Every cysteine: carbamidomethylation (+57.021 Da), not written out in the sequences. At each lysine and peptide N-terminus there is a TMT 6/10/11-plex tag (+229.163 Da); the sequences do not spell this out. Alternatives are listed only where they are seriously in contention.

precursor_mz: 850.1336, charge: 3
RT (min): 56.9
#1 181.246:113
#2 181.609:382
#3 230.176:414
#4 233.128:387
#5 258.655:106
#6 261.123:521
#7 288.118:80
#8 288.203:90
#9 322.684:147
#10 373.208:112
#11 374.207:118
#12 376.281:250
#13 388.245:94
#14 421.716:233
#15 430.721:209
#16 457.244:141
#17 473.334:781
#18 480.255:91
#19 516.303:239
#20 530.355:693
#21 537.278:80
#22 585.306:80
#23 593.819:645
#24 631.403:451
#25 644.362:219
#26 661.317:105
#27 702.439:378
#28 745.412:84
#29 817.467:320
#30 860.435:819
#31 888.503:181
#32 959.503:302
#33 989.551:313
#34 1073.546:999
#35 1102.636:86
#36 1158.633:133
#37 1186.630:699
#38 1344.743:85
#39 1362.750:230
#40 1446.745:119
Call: SAQQTDVNLPYITADATGPK, 99%
Calculated mass: 2547.3586 Da
Error: +8.0 ppm
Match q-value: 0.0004
Protein's organism: Escherichia coli
Peptide ends: one end was not made by the enzyme
Annotated peaks: internal PY-CO = 233.13 | internal PY = 261.12 | internal TAD = 288.12 | internal LPY = 374.21 | y1 = 376.28 | b2 = 388.25 | y2 = 473.33 | b3 = 516.30 | y3 = 530.36 | y4 = 631.40 | b4 = 644.36 | y5 = 702.44 | b5 = 745.41 | y6 = 817.47 | b6 = 860.44 | y7 = 888.50 | b7 = 959.50 | y8 = 989.55 | b8 = 1073.55 | y9 = 1102.64 | a9 = 1158.63 | b9 = 1186.63 | y11-H2O = 1344.74 | y11 = 1362.75 | b11 = 1446.75

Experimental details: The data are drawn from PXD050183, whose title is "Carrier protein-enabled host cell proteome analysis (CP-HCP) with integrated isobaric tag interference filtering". Organism of origin: Escherichia coli. Sample conditions: strain: DH5-alpha; material: cell lysate digest; medium: LB broth. For digestion, trypsin was used. The peptide ions were fragmented by HCD; the mass spectrometer was Orbitrap Fusion.